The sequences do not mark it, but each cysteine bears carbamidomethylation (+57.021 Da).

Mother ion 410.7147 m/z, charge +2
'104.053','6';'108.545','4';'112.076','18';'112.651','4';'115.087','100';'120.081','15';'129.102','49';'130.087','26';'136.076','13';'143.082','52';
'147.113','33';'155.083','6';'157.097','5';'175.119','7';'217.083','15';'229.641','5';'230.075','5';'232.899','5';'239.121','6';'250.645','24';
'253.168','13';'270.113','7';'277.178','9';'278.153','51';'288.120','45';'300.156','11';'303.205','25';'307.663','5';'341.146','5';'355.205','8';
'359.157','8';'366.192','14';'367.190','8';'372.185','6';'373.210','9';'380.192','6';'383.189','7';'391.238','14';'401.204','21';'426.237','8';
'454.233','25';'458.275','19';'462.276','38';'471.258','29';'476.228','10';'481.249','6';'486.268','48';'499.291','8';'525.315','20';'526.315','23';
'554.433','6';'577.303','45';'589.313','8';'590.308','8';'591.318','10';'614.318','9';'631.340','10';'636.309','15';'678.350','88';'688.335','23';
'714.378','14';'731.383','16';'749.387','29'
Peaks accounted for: 147.113 (y1), 278.153 (y2), 391.238 (y3), 462.276 (y4), 577.303 (y5), 678.350 (y6), 749.387 (y7), 143.082 (b2), 359.157 (b4), 129.102 (y1-H2O), 130.087 (y1-NH3), 731.383 (y7-H2O), 366.192 (y7-H2O(2+)), 341.146 (b4-H2O), 115.087 (a2), 217.083 (internal TD), 288.120 (internal ATD), 300.156 (internal DAL), 401.204 (internal TDAL), 104.053 (imm M)
Proposed peptide: AATDALMK
Confidence in the match: very strong
Modifications: none; Monoisotopic mass: 819.4160 Da; Share of listed intensity explained: 56%; Bonds covered: 7 of 7; Protein match: Large ribosomal subunit protein mL44 (MRPL3, P36516); Residues: 362-369; Species: Saccharomyces cerevisiae; Order not shown by the fragments: none

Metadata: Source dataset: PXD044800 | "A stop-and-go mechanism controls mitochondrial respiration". The biological source of the sample is Saccharomyces cerevisiae. Sample conditions: material: mitochondria. The peptides come from proteins digested with trypsin. The measurements were made on Orbitrap Exploris 480.